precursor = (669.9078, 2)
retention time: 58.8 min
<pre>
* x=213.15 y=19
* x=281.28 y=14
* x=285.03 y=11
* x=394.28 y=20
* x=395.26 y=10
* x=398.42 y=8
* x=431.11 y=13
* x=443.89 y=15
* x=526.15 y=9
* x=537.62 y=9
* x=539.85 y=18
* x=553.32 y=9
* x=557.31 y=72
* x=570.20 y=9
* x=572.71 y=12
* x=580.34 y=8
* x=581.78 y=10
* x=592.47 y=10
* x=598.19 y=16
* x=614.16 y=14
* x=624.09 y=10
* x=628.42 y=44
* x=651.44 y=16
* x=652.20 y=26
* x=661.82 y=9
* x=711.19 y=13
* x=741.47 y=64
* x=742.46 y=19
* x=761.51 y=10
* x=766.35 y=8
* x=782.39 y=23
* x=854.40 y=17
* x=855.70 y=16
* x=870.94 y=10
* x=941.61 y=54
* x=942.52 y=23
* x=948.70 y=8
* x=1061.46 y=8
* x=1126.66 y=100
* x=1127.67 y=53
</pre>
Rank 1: LVGQSIIAYLQK(+6.02)
Probability: 99%
Next best: none in contention
Formula: C56[13C]6H105N15O17; Monoisotopic mass: 1337.8014 Da; Bond coverage: 8 of 11; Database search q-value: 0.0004; Taxon: Mus musculus; Precursor neutral mass: 1337.801 Da
Fragment ions: b2 213.15; y2 281.28; y3 394.28; b4 398.42; y4 557.31; b6-H2O 580.34; y5 628.42; y6 741.47; y6 isotope 742.46; b8 782.39; y7 854.40; y8 941.61; y8 isotope 942.52; y10 1126.66; y10 isotope 1127.67

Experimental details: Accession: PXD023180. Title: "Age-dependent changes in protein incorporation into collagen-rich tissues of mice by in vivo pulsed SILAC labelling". In terms of species, the sample is from Mus musculus. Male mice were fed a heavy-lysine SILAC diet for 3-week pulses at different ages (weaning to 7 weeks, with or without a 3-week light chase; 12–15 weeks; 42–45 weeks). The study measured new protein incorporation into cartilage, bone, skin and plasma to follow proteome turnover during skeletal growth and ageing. The sample: treatment: pulsed SILAC heavy lysine diet. Digestion was done with trypsin. Fragmentation method: CID. Low-resolution MS/MS; allow 0.5 m/z on fragment masses.